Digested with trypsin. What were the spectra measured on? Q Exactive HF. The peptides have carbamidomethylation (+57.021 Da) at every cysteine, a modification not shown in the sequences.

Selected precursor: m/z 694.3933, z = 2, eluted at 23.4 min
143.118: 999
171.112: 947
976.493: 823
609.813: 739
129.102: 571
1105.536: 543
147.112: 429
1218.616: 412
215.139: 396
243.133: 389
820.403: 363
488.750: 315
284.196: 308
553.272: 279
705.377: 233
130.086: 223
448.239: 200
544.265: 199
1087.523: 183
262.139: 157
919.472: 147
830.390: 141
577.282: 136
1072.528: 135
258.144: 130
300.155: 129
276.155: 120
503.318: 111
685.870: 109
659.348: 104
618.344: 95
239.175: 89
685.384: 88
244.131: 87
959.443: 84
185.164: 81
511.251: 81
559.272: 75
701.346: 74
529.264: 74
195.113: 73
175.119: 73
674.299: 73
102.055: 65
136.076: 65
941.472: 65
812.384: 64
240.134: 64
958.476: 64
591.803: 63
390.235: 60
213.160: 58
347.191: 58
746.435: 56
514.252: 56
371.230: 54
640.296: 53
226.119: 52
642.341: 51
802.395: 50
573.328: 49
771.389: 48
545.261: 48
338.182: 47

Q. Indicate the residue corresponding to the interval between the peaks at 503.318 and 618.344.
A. Gap 115.026: asparagine (N) with deamidation, residue mass 115.027.

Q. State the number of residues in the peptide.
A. Length: 12 residues.

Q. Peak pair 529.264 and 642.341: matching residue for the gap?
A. The interval measures 113.077 and matches leucine or isoleucine (L/I), residue mass 113.084.

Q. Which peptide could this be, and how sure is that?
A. ELANTIKN(+0.98)IKDK, firm, 99%

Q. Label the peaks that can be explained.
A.
- y1-H2O, 129.102
- y1, 147.112
- a2, 215.139
- b2, 243.133
- y1-NH3, 130.086
- y2, 262.139
- y4, 503.318
- y5, 618.344
- p-H2O^2, 685.384
- y2-H2O, 244.131
- b5-H2O, 511.251
- b5, 529.264
- a1, 102.055
- y3, 390.235
- y6, 746.435
- b6, 642.341
- y10^2, 573.328

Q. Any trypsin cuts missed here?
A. The number of missed sites is 2: after K7 and K10.